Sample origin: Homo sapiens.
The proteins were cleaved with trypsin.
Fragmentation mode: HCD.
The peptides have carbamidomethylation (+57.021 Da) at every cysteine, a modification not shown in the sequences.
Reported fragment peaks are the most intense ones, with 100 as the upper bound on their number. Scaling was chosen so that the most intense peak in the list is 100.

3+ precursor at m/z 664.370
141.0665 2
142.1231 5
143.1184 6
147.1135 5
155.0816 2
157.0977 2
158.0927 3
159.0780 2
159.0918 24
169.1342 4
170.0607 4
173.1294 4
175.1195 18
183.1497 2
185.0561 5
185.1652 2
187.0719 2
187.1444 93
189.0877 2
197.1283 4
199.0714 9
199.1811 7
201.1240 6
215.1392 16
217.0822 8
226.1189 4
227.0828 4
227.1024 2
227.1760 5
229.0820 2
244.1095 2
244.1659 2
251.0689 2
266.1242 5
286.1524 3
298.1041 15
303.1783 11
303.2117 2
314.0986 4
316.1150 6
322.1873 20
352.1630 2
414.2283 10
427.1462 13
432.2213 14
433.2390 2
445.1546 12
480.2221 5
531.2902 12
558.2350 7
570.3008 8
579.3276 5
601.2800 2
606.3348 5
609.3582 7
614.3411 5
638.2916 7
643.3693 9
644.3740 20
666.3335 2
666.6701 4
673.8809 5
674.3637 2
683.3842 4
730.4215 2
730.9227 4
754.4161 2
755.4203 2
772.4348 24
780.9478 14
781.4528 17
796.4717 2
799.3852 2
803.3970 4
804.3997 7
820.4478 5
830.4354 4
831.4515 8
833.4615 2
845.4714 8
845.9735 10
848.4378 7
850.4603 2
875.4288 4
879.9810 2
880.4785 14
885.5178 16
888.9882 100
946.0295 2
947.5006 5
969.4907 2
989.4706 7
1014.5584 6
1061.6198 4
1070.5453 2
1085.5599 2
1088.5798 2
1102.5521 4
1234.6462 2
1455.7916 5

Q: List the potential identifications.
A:
#1 TISETIERLQQLKEFR, probability 0.99

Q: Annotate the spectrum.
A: 158.0927 y1-17; 173.1294 internal IS-28; 175.1195 y1; 187.1444 a2; 189.0877 internal SE-28; 197.1283 b2-18; 199.0714 internal SE-18; 201.1240 internal IS; 215.1392 b2; 217.0822 internal SE; 226.1189 y3(2+); 286.1524 internal ER; 322.1873 y2; 579.3276 y4; 609.3582 y9(2+); 673.8809 y10(2+); 730.4215 y11(2+); 772.4348 y12-17(2+); 780.9478 y12(2+); 781.4528 y12(2+) 13C; 845.4714 y13(2+); 845.9735 y13(2+) 13C; 879.9810 y14-18(2+); 880.4785 y14-17(2+); 888.9882 y14(2+); 1061.6198 y8

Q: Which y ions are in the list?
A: y1, y2, y3, y4, y8, y9, y10, y11, y12, y13 and y14.

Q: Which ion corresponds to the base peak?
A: Peak at m/z 888.9882, assigned y14(2+): the last 14 residues (SETIERLQQLKEFR), charge 2+.

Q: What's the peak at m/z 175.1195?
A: That's y1 at m/z 175.1195, in other words the last residue (R), charge 1+.